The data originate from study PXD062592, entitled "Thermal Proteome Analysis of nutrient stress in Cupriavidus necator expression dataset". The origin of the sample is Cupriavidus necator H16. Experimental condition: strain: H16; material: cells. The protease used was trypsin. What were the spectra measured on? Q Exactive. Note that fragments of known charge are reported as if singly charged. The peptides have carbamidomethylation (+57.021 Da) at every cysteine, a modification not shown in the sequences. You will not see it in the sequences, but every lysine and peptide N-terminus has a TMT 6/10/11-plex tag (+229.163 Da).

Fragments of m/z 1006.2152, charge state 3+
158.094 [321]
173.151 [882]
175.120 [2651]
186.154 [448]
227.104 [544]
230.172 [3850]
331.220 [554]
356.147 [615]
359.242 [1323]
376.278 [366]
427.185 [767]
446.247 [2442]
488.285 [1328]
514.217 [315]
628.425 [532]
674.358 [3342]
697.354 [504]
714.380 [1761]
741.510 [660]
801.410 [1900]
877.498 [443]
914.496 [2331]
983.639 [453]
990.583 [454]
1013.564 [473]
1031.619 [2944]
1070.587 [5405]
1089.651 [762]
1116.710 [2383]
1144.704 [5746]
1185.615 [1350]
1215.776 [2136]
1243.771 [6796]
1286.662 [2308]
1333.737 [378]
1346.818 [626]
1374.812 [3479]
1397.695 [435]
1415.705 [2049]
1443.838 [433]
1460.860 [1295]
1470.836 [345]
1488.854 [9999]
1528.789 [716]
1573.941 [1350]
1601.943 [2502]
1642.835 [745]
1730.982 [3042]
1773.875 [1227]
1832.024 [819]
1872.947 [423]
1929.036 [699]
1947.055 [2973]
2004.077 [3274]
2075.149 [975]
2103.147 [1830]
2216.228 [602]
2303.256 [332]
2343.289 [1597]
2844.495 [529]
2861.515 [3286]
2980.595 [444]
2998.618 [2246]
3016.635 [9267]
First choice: TDLDKLVMNIETDGVISPEEAIR
Estimated probability: 99%
Also possible: none found
Monoisotopic mass: 3015.6204 Da; Precursor mass error: +1.1 ppm; Matched intensity: 89%; Protein: DNA-directed RNA polymerase subunit alpha (rpoA, Q0K645); Location: 192-214; Protein's organism: Cupriavidus necator; Measured neutral mass: 3015.624 Da
Explained peaks:
m/z 158.094: y1-NH3
m/z 175.120: y1
m/z 227.104: int PE
m/z 230.172: cleaved tag
m/z 331.220: b1
m/z 356.147: int PEE
m/z 359.242: y3
m/z 427.185: int PEEA
m/z 446.247: b2
m/z 488.285: y4
m/z 674.358: b4
m/z 697.354: y6-NH3
m/z 714.380: y6
m/z 801.410: y7
m/z 914.496: y8
m/z 1013.564: y9
m/z 1031.619: b5
m/z 1070.587: y10
m/z 1116.710: a6
m/z 1144.704: b6
m/z 1185.615: y11
m/z 1215.776: a7
m/z 1243.771: b7
m/z 1286.662: y12
m/z 1346.818: a8
m/z 1374.812: b8
m/z 1397.695: y13-H2O
m/z 1415.705: y13
m/z 1460.860: a9
m/z 1470.836: b9-H2O
m/z 1488.854: b9
m/z 1528.789: y14
m/z 1573.941: a10
m/z 1601.943: b10
m/z 1642.835: y15
m/z 1730.982: b11
m/z 1773.875: y16
m/z 1832.024: b12
m/z 1872.947: y17
m/z 1929.036: b13-H2O
m/z 1947.055: b13
m/z 2004.077: b14
m/z 2075.149: a15
m/z 2103.147: b15
m/z 2216.228: b16
m/z 2303.256: b17
m/z 2343.289: y19
m/z 3016.635: precursor